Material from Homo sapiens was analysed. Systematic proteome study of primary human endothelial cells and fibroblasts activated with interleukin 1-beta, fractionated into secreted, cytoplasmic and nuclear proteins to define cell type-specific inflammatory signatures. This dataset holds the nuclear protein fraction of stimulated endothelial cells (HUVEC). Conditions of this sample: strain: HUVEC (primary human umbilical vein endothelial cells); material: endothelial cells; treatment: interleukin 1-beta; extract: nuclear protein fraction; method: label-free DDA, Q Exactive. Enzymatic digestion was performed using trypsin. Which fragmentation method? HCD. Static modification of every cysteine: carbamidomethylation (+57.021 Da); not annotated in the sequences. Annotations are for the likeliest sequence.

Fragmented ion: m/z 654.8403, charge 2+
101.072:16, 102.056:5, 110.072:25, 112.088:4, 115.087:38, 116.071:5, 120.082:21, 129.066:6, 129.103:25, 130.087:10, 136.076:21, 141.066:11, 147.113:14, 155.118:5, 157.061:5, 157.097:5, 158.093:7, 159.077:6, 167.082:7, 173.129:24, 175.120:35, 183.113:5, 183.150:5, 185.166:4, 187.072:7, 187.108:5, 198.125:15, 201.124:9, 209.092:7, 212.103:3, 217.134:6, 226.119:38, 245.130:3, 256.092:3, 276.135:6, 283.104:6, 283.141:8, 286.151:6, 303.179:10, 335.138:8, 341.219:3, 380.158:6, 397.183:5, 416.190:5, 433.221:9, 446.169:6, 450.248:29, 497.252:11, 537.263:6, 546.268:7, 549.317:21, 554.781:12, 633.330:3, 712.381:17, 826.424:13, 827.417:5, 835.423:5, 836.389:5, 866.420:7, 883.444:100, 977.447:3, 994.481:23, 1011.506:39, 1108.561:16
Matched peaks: [(175.120, "y1 +R"), (303.179, "y2 +Q"), (450.248, "y3 +F"), (549.317, "y4 +V"), (712.381, "y5 +Y"), (826.424, "y6 +N"), (883.444, "y7 +G"), (1011.506, "y8 +Q"), (1108.561, "y9 +P"), (554.781, "y9^2"), (201.124, "b2 +LS"), (158.093, "y1-NH3"), (286.151, "y2-NH3"), (433.221, "y3-NH3"), (866.420, "y7-NH3"), (994.481, "y8-NH3"), (546.268, "y9-NH3^2"), (183.113, "b2-H2O"), (173.129, "a2"), (198.125, "int(PQ-CO)"), (226.119, "int(PQ)"), (276.135, "int(FQ)"), (283.141, "int(PQG)"), (335.138, "int(GNY)"), (397.183, "int(PQGN)"), (101.072, "imm Q"), (112.088, "imm R-NH3"), (120.082, "imm F"), (136.076, "imm Y")]
Proposed peptide: LSPQGNYVFQR (0.99)
Modifications: none | Molecular formula: C59H89N17O17 | Theoretical neutral mass: 1307.6622 Da | Precursor error: +2.9 ppm | Matched intensity: 66% | Backbone bonds with an ion: 9 of 10 | Taxon: Homo sapiens | Observed mass: 1307.666 Da | Order not fixed by the main ion series: L1-S2